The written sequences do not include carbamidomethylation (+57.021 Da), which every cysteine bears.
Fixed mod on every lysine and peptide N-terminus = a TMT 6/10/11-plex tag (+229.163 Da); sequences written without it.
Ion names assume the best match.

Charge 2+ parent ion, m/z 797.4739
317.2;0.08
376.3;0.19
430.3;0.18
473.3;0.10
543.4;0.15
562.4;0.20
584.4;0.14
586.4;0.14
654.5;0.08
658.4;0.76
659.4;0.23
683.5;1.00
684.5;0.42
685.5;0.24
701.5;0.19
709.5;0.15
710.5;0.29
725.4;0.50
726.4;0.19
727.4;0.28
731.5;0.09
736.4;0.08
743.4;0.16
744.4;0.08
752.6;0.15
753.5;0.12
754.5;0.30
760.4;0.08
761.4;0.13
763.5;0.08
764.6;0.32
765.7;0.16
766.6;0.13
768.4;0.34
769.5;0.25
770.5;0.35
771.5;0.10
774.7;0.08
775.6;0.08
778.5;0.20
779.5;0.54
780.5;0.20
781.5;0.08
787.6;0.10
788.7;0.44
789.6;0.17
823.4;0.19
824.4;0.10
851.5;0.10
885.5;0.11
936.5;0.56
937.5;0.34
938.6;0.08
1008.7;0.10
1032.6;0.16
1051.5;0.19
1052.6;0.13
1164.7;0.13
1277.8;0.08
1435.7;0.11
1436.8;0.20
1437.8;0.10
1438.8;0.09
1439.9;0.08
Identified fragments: 376.3 y(1) +K; 562.4 y(2) +W; 709.5 y(3) +F; 823.4 y(4) +N; 936.5 y(5) +L; 1051.5 y(6) +D; 1164.7 y(7) +L; 1277.8 y(8) +I; 317.2 b(1) +S; 430.3 b(2) +I; 543.4 b(3) +L; 658.4 b(4) +D; 885.5 b(6) +LN; 1032.6 b(7) +F; 788.7 prec-H2O 2+; 659.4 b(4) M+1; 824.4 y(4) M+1; 937.5 y(5) M+1; 1052.6 y(6) M+1
Ranked matches:
1. SILDLNFWK: 99%
Modifications: only the fixed ones | Calculated mass: 1592.9332 Da | Matched intensity: 33% | Observed mass: 1592.933 Da | Order taken from the database: none

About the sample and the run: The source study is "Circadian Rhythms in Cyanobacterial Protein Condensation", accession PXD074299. Organism(s): Synechococcus elongatus PCC 7942 = FACHB-805. Pellet and supernatant proteins chloroform-methanol extracted, trypsin digested, TMT labelled and fractionated; nano C18 Reprosil column, 180 min ACN gradient, Orbitrap Fusion Lumos DDA top20 HCD. Sample details: strain: PCC 7942; time: dusk; extract: insoluble pellet fraction. The proteins had been digested by trypsin. Fragmentation: CID; instrument: Orbitrap Fusion Lumos. Expect fragment mass errors of up to 0.5 m/z.